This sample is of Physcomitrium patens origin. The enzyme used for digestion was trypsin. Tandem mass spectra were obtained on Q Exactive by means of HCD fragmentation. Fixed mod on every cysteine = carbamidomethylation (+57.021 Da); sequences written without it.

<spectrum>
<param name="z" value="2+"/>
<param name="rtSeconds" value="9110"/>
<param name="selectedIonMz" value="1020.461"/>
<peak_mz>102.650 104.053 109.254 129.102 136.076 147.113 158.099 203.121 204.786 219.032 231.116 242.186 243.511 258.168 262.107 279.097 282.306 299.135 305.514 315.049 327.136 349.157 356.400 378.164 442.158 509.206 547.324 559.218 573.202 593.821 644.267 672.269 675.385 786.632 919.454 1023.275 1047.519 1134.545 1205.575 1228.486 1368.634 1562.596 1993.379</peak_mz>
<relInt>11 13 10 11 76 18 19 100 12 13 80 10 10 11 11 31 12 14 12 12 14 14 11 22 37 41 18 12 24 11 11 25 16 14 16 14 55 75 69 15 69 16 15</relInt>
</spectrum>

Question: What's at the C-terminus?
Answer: Lysine [K].

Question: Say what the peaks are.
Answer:
| m/z | ion |
|---|---|
| 147.113 | y(1) +K |
| 547.324 | y(4) +WTL |
| 675.385 | y(5) +Q |
| 919.454 | y(7) +ED |
| 1047.519 | y(9) +GA |
| 1134.545 | y(10) +S |
| 1205.575 | y(11) +A |
| 1368.634 | y(12) +Y |
| 231.116 | b(2) +MV |
| 509.206 | b(4) +YD |
| 672.269 | b(5) +Y |
| 129.102 | y(1)-H2O |
| 242.186 | y(2)-H2O |
| 203.121 | a(2) |
| 279.097 | internal-YD |
| 327.136 | internal-YY |
| 378.164 | internal-VYD |
| 442.158 | internal-YDY |
| 559.218 | internal-EDQW |
| 104.053 | imm(M) |
| 136.076 | imm(Y) |

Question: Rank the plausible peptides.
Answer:
1) MVYDYYASGAEDQWTLK | 99%

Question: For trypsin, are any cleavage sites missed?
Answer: It has none.

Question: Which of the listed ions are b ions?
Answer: b2, b4 and b5.